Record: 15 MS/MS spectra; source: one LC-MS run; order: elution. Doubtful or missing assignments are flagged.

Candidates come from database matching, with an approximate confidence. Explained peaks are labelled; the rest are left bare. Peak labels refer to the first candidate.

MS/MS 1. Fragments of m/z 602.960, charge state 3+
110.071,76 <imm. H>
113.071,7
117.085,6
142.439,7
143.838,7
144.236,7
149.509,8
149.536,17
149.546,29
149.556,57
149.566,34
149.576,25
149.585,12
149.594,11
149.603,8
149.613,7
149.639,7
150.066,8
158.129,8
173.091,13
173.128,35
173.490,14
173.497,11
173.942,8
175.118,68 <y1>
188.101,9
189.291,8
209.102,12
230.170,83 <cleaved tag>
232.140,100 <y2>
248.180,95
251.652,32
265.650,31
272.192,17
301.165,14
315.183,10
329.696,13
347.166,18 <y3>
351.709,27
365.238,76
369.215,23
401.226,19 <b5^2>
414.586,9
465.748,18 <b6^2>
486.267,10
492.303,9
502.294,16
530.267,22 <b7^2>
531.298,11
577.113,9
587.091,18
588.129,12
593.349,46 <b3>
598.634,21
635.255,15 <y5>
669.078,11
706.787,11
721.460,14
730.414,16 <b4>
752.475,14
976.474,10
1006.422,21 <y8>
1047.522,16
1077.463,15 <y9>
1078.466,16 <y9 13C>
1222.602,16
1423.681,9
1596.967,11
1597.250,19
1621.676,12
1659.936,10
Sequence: (+229.16)-TVYHAEEIQC(+57.02)N(+0.98)GR (almost certain, 99%)
Matched intensity: 35%

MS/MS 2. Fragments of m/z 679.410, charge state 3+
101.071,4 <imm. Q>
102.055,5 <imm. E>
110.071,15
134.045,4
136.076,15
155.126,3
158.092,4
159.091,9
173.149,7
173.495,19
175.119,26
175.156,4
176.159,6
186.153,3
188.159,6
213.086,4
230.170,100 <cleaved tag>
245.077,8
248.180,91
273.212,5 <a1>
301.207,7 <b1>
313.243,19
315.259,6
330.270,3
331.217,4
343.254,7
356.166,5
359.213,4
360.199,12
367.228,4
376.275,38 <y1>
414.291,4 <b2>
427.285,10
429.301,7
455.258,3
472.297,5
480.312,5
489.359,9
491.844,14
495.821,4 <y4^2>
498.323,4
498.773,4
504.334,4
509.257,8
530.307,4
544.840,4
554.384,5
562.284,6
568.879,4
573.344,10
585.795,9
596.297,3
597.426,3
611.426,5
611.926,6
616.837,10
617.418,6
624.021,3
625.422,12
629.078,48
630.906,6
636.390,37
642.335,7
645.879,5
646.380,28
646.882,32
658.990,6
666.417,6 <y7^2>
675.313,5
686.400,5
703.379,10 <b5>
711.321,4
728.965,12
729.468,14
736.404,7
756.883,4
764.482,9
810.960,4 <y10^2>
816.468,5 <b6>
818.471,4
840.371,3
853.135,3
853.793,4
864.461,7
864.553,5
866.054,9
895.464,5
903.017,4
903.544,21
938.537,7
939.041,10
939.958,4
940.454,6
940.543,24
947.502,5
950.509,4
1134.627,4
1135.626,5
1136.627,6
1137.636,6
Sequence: (+229.16)-ALSSDIVEEQK(+229.16)K(+229.16) via the M+2 peak (less likely, 35%)

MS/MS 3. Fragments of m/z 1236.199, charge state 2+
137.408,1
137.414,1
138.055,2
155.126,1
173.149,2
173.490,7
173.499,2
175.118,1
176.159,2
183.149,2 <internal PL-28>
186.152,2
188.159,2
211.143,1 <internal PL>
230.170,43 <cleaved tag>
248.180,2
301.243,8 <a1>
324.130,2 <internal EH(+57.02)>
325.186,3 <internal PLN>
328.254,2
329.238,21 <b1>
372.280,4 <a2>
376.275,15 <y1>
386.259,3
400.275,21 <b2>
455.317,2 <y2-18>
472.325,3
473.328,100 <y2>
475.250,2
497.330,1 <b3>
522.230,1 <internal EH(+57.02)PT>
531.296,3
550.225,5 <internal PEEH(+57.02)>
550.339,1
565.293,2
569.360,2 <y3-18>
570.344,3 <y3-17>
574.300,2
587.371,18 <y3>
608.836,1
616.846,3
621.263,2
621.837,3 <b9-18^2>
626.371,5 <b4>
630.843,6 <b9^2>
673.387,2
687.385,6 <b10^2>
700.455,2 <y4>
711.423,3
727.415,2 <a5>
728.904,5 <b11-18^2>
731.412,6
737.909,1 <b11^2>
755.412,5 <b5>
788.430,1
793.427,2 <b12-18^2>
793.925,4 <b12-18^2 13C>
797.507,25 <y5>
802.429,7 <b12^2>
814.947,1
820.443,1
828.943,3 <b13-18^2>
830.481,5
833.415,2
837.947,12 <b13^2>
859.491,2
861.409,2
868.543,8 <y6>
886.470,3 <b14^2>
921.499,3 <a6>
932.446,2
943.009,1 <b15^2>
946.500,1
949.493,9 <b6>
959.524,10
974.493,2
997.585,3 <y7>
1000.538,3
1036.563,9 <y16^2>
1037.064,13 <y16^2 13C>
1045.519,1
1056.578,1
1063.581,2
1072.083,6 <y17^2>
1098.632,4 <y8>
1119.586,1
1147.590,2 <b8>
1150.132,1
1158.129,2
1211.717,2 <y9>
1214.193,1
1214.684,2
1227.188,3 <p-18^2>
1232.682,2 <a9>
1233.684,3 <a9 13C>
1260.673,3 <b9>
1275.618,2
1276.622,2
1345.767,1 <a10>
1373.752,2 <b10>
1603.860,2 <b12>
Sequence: (+229.16)-VAPEEH(+57.02)PTLLTEAPLNPK(+229.16) (more likely than not, 75%)

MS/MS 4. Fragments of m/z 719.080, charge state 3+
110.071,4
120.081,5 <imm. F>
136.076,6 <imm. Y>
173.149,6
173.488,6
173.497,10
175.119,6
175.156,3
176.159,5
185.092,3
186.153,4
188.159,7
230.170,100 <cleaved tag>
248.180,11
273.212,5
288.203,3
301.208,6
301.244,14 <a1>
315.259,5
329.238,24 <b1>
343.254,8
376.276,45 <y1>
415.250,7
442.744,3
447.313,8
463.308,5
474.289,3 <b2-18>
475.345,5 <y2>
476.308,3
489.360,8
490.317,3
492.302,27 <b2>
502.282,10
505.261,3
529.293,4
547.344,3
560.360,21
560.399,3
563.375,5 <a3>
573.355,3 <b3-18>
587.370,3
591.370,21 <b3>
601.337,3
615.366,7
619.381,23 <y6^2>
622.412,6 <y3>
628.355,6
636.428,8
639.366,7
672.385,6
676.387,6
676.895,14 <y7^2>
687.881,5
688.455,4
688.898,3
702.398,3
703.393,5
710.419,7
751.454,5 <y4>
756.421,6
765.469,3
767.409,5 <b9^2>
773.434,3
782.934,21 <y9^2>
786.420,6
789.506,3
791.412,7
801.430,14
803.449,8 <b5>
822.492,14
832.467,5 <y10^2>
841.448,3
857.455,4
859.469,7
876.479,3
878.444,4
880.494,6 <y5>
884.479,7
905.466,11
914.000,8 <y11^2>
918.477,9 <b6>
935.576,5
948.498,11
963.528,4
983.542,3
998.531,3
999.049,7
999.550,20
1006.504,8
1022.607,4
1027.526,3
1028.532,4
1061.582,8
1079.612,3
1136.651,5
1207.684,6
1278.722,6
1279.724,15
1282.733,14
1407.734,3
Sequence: (+229.16)-VYVPDDK(+229.16)EEFVK(+229.16) (almost certain, 99%)
Matched intensity: 44%

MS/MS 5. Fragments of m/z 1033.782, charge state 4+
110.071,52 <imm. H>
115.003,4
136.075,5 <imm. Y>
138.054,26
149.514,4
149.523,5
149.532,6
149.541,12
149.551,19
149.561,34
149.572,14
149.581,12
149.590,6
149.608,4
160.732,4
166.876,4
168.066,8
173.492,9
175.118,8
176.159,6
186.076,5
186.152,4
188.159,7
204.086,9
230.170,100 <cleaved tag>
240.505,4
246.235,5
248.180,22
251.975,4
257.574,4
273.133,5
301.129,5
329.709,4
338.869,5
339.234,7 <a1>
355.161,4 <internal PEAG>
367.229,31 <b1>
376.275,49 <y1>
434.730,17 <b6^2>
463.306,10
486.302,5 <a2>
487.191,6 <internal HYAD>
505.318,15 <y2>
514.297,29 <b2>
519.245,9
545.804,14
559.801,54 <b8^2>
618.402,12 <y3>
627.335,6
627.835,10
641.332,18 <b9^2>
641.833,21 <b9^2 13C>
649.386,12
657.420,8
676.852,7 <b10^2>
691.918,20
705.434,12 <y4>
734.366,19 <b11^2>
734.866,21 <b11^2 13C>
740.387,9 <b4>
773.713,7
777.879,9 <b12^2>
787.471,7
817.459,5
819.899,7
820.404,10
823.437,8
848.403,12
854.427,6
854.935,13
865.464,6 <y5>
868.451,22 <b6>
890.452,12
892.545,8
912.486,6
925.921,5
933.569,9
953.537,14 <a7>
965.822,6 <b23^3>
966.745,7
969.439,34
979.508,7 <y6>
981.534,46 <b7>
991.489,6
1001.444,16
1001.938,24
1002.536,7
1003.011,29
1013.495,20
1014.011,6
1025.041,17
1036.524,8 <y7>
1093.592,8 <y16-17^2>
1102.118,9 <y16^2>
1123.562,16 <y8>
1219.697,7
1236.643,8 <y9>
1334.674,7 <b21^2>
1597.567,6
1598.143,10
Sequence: (+229.16)-HFPEAGIHYADSTTGDGK(+229.16)PLDVQLSGNC(+57.02)SLEK(+229.16) via the M+1 peak (almost certain, 99%)
Matched intensity: 50%

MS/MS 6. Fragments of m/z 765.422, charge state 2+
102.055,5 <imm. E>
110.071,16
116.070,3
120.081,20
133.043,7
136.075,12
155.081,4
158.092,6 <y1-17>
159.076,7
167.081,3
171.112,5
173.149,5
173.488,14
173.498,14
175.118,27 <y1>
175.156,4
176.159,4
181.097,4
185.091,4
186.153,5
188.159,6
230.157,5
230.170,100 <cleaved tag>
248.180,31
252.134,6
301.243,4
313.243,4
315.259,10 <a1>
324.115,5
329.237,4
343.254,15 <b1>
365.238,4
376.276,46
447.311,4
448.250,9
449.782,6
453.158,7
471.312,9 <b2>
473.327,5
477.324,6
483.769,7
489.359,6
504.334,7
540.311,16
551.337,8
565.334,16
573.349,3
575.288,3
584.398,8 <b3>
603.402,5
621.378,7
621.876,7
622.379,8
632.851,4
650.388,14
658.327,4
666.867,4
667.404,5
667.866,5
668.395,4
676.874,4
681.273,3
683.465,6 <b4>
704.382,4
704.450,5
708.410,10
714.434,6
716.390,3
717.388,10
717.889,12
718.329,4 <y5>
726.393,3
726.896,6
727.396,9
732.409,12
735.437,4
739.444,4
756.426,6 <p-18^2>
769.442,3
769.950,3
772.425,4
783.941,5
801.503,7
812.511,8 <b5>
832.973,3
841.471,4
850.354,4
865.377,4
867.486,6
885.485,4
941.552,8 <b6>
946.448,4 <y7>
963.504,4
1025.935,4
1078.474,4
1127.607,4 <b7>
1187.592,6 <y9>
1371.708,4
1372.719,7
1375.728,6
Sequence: (+229.16)-IQLVEEE(+57.02)LDR (less likely, 35%)

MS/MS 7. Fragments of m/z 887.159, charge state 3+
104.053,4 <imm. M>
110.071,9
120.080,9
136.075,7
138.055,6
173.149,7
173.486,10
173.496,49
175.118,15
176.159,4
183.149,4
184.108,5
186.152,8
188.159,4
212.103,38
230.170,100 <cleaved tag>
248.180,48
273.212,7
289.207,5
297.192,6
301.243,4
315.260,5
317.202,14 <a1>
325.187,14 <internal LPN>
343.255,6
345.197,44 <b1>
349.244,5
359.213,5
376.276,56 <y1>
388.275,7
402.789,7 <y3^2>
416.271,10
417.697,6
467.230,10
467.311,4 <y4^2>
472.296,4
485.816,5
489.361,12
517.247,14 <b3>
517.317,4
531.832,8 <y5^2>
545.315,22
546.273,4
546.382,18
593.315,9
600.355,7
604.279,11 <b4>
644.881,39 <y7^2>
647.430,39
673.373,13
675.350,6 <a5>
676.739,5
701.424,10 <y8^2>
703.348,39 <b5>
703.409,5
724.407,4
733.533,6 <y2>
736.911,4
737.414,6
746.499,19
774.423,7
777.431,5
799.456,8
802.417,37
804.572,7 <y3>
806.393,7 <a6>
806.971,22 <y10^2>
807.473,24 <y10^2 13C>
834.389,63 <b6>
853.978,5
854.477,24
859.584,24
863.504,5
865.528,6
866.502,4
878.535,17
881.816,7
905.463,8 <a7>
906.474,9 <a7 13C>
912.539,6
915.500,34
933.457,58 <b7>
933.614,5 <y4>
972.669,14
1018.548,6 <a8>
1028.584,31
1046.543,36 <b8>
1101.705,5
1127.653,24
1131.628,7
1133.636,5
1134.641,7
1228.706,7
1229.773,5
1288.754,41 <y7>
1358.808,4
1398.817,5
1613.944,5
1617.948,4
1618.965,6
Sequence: (+229.16)-N(+0.98)GDSVMVLPNIPEEEAK(+229.16)K(+229.16) via the M+1 peak (more likely than not, 65%)

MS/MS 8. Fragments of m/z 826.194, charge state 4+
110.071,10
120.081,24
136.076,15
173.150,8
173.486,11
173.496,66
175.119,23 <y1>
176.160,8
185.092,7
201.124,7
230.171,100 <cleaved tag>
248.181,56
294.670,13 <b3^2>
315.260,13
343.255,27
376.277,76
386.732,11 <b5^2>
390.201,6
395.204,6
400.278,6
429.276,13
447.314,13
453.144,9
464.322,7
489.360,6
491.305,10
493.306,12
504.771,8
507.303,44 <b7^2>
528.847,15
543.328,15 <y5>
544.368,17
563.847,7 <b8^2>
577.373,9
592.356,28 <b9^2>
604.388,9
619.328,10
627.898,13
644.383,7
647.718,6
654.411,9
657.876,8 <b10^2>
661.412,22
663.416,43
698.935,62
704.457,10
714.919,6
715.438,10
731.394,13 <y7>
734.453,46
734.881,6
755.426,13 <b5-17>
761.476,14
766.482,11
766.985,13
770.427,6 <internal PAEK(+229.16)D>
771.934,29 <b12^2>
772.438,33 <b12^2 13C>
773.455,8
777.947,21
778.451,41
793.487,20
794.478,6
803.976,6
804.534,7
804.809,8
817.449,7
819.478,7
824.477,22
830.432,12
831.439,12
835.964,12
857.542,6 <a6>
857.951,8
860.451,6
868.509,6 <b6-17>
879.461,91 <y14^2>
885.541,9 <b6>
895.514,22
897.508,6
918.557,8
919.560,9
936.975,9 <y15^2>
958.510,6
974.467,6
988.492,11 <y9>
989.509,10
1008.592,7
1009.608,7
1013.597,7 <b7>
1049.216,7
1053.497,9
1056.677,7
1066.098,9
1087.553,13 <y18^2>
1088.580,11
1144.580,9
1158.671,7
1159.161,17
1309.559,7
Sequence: (+229.16)-SRDLAIQLGMLDPAEK(+229.16)DEQGMPVTAR via the M+2 peak (almost certain, 99%)
Matched intensity: 30%

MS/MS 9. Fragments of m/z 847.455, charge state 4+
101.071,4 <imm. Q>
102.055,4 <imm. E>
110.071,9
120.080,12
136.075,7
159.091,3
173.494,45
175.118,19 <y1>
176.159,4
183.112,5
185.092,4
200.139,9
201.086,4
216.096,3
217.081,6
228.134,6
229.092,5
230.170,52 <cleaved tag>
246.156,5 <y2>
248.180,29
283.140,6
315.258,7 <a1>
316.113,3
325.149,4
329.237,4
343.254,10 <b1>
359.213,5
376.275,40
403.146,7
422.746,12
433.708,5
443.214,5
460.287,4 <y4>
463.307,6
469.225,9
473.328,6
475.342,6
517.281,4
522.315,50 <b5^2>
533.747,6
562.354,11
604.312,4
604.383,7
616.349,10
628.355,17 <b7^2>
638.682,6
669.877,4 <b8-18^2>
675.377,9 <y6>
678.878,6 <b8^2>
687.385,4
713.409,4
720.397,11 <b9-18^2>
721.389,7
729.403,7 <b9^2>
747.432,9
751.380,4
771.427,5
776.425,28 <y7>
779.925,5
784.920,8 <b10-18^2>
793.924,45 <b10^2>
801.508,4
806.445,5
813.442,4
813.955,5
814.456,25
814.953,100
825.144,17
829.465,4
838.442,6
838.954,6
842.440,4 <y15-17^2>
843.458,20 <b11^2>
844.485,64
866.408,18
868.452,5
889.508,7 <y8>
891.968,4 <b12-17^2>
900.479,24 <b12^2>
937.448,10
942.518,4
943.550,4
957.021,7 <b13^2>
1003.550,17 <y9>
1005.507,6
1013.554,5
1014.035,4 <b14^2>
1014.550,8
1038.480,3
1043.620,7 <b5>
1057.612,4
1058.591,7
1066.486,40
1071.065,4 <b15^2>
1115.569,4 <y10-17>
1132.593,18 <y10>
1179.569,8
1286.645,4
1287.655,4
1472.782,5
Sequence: (+229.16)-IK(+229.16)NNDPDTTEVNLNNIENITSQTLAR via the M+1 peak (about even, 55%) / (+229.16)-IK(+229.16)NNDPDTTEVNLNN(+0.98)IENITSQTLAR (less likely, 25%) / (+229.16)-IK(+229.16)NNDPDTTEVNLN(+0.98)NIENITSQTLAR (less likely, 20%)

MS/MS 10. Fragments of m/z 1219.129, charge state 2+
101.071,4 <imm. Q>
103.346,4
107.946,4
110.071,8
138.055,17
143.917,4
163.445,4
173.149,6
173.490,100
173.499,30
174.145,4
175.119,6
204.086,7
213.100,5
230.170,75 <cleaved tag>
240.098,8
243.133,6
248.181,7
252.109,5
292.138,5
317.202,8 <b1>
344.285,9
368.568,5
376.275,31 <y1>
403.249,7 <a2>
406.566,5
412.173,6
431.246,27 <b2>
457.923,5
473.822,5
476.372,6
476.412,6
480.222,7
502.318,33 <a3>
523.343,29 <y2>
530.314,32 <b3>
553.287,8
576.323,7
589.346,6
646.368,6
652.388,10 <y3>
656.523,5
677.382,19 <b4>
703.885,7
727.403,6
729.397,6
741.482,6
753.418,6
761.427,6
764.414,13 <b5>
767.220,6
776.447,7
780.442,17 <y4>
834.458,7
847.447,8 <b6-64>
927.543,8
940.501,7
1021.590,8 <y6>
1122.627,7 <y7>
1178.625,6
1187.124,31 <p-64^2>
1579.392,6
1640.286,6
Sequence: (+229.16)-SNVFSM(+15.99)FEQTQIQEFK(+229.16) (almost certain, 99%)
Matched intensity: 47%

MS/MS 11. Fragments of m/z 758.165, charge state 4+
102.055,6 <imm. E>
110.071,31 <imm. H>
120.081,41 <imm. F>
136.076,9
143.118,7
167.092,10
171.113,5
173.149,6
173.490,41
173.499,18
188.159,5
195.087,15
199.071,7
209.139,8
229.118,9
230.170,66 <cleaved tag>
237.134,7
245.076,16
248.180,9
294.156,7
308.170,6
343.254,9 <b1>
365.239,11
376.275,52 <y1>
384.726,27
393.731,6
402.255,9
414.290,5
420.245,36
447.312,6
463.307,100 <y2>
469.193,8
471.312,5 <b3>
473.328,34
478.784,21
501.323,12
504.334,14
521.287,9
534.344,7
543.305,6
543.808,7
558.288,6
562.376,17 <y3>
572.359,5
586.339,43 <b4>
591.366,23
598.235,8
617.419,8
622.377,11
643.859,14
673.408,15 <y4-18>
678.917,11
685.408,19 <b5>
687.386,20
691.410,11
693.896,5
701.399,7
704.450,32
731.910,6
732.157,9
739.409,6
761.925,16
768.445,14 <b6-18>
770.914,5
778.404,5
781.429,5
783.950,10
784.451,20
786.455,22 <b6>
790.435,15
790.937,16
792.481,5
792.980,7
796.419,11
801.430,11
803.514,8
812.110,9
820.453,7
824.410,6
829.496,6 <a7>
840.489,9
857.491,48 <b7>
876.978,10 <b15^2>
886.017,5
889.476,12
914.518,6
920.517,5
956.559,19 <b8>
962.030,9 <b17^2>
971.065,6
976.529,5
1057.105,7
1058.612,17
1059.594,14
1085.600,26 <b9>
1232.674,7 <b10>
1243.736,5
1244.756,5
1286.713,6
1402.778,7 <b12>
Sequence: (+229.16)-LGADVTAVEFLGH(+57.02)VGGIGIDMEVSK(+229.16) (about even, 60%)

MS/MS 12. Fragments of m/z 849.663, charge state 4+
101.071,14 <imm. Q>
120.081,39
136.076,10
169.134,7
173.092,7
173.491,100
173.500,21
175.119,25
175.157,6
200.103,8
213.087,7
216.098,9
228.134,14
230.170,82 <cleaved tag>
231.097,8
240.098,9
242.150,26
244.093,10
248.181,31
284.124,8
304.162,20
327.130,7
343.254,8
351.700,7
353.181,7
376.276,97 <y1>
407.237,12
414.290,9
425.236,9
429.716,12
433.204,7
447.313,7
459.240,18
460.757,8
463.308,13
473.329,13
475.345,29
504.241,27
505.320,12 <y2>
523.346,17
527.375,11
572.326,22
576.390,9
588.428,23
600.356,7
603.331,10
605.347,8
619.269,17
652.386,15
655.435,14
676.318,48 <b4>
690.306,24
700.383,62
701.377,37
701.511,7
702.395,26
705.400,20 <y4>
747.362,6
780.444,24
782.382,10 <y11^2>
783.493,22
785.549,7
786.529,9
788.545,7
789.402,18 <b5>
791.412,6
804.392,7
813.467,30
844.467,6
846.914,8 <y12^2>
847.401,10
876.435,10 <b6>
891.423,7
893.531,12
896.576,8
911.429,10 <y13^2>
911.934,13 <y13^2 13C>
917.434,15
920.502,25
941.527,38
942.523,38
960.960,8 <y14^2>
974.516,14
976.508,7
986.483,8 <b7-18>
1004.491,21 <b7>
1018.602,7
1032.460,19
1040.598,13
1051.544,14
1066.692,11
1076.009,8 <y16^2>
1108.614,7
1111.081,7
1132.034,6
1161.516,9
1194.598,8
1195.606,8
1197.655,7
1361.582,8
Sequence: (+229.16)-MEADLSQLQTEVEEAVQEC(+57.02)RN(+0.98)AEEK(+229.16) (highly likely, 90%) / (+229.16)-MEADLSQLQTEVEEAVQ(+0.98)EC(+57.02)RNAEEK(+229.16) (less likely, 5%)
Matched intensity: 23%

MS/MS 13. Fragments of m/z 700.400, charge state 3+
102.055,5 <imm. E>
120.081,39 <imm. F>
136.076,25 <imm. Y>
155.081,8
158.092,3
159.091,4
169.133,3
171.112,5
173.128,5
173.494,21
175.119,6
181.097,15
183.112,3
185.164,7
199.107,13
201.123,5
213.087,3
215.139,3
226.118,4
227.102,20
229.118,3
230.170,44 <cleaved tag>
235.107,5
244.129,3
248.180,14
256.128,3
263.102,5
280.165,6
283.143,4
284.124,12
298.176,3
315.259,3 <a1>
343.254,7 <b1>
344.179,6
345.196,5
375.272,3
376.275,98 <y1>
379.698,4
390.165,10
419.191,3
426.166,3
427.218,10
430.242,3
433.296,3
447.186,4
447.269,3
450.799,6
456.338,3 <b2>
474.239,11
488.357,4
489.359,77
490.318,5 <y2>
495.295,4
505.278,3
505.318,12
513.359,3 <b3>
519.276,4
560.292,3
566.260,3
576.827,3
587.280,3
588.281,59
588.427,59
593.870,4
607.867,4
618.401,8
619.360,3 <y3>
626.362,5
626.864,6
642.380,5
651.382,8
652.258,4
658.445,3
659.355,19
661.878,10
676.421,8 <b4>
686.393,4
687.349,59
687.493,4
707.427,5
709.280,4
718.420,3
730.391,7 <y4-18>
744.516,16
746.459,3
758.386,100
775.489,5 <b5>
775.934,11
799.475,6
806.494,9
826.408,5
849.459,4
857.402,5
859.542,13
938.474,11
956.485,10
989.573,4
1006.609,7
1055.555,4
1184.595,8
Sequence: (+229.16)-IIGYVVDFLTEENK(+229.16) via the M+1 peak (almost certain, 99%)
Matched intensity: 23%

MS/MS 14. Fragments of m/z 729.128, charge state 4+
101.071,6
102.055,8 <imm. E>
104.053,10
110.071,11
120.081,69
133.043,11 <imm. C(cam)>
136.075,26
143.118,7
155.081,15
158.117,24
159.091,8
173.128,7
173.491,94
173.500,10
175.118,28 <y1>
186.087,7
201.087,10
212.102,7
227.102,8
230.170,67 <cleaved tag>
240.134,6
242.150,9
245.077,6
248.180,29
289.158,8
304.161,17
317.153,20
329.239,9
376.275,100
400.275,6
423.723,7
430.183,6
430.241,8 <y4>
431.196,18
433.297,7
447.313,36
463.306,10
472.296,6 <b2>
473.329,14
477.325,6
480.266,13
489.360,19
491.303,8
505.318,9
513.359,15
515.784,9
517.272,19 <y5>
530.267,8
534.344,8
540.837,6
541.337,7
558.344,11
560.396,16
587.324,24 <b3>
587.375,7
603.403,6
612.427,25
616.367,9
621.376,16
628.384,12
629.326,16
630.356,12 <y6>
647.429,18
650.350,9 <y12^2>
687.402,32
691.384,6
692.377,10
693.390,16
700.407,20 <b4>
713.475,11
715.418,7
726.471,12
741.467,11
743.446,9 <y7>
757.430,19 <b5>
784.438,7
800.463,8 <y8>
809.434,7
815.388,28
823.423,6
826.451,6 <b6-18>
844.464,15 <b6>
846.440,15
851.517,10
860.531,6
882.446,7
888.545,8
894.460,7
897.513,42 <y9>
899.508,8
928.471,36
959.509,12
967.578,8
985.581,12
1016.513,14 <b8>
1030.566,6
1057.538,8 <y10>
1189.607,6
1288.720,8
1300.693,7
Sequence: (+229.16)-ELDLGSN(+0.98)GLGDAGIAELC(+57.02)PGLLSPASR via the M+1 peak (highly likely, 90%)
Matched intensity: 22%

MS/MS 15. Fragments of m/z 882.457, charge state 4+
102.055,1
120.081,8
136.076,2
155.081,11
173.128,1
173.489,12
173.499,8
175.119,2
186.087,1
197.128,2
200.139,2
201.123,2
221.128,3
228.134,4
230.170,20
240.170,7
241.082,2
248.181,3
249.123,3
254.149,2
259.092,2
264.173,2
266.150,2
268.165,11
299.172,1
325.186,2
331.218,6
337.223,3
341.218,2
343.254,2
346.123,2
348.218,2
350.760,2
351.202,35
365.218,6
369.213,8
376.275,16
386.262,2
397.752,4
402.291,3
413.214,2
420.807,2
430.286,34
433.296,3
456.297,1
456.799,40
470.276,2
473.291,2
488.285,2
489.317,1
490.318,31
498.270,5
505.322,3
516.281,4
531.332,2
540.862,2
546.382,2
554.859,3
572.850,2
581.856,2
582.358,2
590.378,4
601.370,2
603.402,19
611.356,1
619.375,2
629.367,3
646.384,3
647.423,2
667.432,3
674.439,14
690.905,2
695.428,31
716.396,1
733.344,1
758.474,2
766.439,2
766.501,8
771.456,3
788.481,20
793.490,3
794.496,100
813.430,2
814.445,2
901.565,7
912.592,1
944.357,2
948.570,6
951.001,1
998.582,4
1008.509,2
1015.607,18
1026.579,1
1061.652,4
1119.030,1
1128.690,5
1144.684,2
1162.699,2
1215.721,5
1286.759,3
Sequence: no confident match

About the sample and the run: Derived from Sus scrofa domesticus. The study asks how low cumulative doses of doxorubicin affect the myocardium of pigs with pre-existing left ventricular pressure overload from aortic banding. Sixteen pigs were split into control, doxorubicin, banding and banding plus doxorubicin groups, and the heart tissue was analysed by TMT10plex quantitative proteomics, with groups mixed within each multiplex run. Sample details: strain: Large White; material: myocardial tissue. Proteolysis: trypsin. Instrument: Orbitrap Fusion (fragmentation by HCD).